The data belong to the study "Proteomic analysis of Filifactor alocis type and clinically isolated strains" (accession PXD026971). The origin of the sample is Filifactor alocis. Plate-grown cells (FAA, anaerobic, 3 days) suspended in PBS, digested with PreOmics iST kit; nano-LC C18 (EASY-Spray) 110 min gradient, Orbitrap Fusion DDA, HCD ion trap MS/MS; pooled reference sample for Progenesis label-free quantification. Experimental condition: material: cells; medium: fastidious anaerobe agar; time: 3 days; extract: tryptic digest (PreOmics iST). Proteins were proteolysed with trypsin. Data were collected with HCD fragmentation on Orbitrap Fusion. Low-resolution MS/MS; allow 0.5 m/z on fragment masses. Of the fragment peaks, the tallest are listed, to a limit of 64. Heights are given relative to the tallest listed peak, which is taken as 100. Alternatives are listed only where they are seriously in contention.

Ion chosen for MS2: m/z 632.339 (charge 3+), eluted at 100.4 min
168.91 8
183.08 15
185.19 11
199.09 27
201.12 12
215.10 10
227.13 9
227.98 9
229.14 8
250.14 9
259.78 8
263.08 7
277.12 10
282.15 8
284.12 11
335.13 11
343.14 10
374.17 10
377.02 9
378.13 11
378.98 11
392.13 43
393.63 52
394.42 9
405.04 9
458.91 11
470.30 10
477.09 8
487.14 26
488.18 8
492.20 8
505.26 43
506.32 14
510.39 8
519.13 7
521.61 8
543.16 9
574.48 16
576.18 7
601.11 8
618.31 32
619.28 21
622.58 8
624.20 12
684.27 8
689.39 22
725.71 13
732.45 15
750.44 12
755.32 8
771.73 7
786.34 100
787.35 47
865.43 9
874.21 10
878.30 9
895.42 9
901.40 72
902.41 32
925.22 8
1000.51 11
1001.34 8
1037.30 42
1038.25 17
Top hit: EVYLINYVDPAIIGGMK (prob. 99%)
Molecular formula: C88H139N19O25S
Calculated mass: 1893.9910 Da
Cleavages seen: 6 of 16
Protein match: ATP synthase subunit delta (atpH, D6GTQ7)
Residues: 137-153
Organism: Filifactor alocis
Order taken from the database: E1-N6, A11-G14, G15-K17
Annotation:
201.12 a2+
335.13 y3+
374.17 b3-H2O+ or y4-H2O+
392.13 y4+ or b3+
393.63 y8++
487.14 b4-H2O+ or y5-H2O+
505.26 y5+ or b4+
618.31 y6+ or b5+
689.39 y7+
732.45 b6+
771.73 b14-H2O++
786.34 y8+
787.35 y8+ iso1
895.42 b7+
901.40 y9+
902.41 y9+ iso1
1000.51 y10+
1001.34 y10+ iso1